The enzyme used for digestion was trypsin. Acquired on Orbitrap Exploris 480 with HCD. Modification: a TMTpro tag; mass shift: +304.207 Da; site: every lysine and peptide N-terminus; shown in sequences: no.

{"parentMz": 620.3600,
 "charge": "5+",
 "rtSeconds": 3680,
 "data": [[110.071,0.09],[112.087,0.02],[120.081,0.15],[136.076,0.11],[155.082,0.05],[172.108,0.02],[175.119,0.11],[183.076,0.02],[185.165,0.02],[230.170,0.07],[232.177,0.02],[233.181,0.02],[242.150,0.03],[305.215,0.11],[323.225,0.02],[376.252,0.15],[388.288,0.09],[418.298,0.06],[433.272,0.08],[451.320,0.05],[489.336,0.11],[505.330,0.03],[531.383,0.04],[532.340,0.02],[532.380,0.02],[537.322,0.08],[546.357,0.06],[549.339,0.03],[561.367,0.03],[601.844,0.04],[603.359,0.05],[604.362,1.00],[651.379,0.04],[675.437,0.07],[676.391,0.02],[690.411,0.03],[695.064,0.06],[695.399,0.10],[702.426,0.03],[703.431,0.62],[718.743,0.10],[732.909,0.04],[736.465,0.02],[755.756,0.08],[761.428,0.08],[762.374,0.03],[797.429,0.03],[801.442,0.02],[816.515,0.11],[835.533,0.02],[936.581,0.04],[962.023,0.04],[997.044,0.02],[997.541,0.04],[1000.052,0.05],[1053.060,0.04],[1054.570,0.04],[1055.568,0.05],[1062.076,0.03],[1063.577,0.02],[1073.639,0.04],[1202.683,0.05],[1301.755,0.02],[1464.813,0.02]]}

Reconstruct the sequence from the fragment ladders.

A neutral mass of 3096.764 Da follows from the precursor at m/z 620.3600 with charge 5+.

From the C-terminus, the y series, with water plus one proton (19.018) as its origin:
y1 175.119: +156.101 = R
y3 736.465: +561.346 = possibly E + K(+304.21)
y4 835.533: +99.068 = V
y5 936.581: +101.048 = T
y6 1073.639: +137.058 = H
y7 1202.683: +129.044 = E
y8 1301.755: +99.072 = V
y9 1464.813: +163.058 = Y
From the end of the y ladder to the whole peptide (MH+): 1632.96 = an unread stretch

Beginning at a proton (1.007), read the b ions from the N-terminus:
b1 376.252: +375.245 = A with the terminal +304.21
b2 489.336: +113.084 = L/I
b3 604.362: +115.026 = D
b4 703.431: +99.069 = V
b5 816.515: +113.084 = L/I

b 816.515 plus y 1464.813 differs from the neutral mass plus two protons by 817.45 = an unread stretch

These steps get as far as ALDVL[gap 817.45]YVEHTV[gap 561.346]R, leaving the gaps open. L stands for leucine or isoleucine, which have the same mass.

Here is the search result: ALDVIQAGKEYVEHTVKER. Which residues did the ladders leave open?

- QAGK(+304.21)E: calculated 817.462, observed 817.45
- K(+304.21)E: calculated 561.345, observed 561.346
The whole peptide comes to 3096.775 Da, against 3096.764 measured.

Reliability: secure
Peak assignments: 175.12 y1, 736.47 y3, 835.53 y4, 936.58 y5, 1073.64 y6, 537.32 y6²⁺, 1202.68 y7, 601.84 y7²⁺, 1301.76 y8, 651.38 y8²⁺, 1464.81 y9, 732.91 y9²⁺, 797.43 y10²⁺, 695.06 y12³⁺, 718.74 y13³⁺, 761.43 y14³⁺, 376.25 b1, 489.34 b2, 604.36 b3, 703.43 b4, 816.52 b5, 675.44 a4, 242.15 int IQ, 532.38 int VK, 561.37 int AGK, 690.41 int AGKE, 110.07 imm H, 112.09 imm R-NH3, 136.08 imm Y, 305.22 tag ion, 695.40 y12³⁺ iso1